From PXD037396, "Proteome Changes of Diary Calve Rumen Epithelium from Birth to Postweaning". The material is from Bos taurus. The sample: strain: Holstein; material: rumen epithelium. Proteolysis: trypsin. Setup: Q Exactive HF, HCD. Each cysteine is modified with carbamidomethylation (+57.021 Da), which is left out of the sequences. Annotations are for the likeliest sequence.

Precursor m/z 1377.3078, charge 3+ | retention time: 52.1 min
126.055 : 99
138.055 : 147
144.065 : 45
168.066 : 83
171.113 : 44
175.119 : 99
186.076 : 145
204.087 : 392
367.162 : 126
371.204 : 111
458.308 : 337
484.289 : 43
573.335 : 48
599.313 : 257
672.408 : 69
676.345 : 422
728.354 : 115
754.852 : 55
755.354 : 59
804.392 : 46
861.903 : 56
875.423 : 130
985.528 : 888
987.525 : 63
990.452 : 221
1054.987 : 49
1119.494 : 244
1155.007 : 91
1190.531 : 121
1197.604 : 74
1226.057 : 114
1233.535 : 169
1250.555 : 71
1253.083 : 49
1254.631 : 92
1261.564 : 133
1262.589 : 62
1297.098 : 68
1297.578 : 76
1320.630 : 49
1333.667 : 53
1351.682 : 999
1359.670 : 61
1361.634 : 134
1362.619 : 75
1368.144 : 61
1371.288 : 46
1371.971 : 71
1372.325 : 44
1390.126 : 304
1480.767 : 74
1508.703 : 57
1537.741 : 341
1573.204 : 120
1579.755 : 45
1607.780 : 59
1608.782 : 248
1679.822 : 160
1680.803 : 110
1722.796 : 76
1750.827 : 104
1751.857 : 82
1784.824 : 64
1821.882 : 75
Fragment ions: y1 +R at 175.12, y4 +GLL at 458.31, y5 +D at 573.34, y6 +V at 672.41, y9 +PSE at 985.53, y11 +PD at 1197.60, y12 +G at 1254.63, y13 +P at 1351.68, y13²⁺ at 676.35, y15 +GE at 1537.74, y16 +A at 1608.78, y17 +A at 1679.82, y19 +AA at 1821.88, b3 +RVD at 371.20, b4 +I at 484.29, b5 +D at 599.31, b6 +E at 728.35, b7 +F at 875.42, b8 +D at 990.45, b9 +E at 1119.49, b10 +N at 1233.54, b11 +K at 1361.63, b12 +F at 1508.70, b12²⁺ at 754.85, b13 +V at 1607.78, b13²⁺ at 804.39, b14 +D at 1722.80, b14²⁺ at 861.90, b17²⁺ +EQE at 1054.99, b19²⁺ +EA at 1155.01, b20²⁺ +A at 1190.53, b21²⁺ +A at 1226.06, b22²⁺ +A at 1261.56, b23²⁺ +A at 1297.10, b25²⁺ +GE at 1390.13, b29²⁺ at 1573.20, y13-H2O at 1333.67, y25-H2O²⁺ at 1253.08, precursor-H2O³⁺ at 1371.29, GL internal at 171.11, PGPD internal at 367.16, b12²⁺ isotope at 755.35
Likeliest peptide: RVDIDEFDENKFVDEQEEAAAAAGEPGPDPSEVDGLLR, probability 99%
Monoisotopic mass: 4128.9036 Da
Precursor error: -0.5 ppm
Backbone bonds with an ion: 26 of 37
Species: Bos taurus
Measured neutral mass: 4128.902 Da